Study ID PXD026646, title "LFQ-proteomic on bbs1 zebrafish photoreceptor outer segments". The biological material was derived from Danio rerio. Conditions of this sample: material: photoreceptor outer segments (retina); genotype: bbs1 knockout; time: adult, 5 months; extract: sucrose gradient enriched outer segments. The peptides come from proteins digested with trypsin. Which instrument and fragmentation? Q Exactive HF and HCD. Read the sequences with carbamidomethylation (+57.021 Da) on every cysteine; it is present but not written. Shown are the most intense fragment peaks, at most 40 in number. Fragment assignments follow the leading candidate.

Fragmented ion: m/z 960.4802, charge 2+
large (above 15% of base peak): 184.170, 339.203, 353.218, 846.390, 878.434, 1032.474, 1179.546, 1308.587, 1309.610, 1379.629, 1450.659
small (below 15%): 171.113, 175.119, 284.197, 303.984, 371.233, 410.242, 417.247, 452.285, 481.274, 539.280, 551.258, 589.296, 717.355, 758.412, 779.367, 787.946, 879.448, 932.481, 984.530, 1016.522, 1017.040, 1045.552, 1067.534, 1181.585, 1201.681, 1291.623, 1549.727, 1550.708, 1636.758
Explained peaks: 175.119 = y1+; 417.247 = y3+; 589.296 = y5+; 717.355 = y6+; 846.390 = y7+; 1032.474 = y8+; 1179.546 = y9+; 1308.587 = y10+; 1379.629 = y11+; 1450.659 = y12+; 1549.727 = y13+; 1636.758 = y14+; 171.113 = b2+; 284.197 = b3+; 371.233 = b4+; 353.218 = b4-H2O+; 452.285 = b5-H2O+
Best hit: VALSVAAEFWEQGDLER (high)
PTMs: none; Error: +1.7 ppm; Backbone bonds with an ion: 13 of 16; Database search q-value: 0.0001; Precursor neutral mass: 1918.946 Da